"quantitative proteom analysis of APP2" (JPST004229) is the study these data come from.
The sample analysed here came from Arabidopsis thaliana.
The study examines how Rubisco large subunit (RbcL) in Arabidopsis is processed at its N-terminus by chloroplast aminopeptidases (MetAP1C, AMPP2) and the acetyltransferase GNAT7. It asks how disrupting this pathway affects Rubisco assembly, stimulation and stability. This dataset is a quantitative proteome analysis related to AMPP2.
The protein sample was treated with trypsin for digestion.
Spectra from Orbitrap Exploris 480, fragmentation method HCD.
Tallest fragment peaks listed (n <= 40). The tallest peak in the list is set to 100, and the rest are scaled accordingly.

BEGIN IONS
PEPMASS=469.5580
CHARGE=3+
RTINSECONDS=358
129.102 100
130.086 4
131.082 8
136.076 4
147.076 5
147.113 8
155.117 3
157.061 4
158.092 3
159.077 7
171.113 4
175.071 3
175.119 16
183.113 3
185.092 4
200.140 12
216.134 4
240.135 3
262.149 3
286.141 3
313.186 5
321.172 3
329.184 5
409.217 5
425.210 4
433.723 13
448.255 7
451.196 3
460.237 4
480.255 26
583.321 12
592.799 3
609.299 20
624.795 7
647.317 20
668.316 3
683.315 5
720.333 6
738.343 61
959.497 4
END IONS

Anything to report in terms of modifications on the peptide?
Yes. Modification(s): oxidation on M11.

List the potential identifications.
* ASSSDPSKPVM[+15.9949]ER, probability 99%

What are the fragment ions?
mz,ion
175.119,y1
451.196,y3
647.317,y5
959.497,y8
480.255,y8^2+
624.795,y11^2+
668.316,y12^2+
159.077,b2
158.092,y1-NH3
583.321,y5-CH4SO
448.255,y8-CH4SO^2+
592.799,y11-CH4SO^2+
131.082,a2
313.186,internal PSK

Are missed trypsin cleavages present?
No.

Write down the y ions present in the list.
y1, y3, y5, y8, y11 and y12.

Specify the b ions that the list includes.
b2.

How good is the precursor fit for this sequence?
That is an error of +1.0 ppm, since the calculated m/z is 469.5575.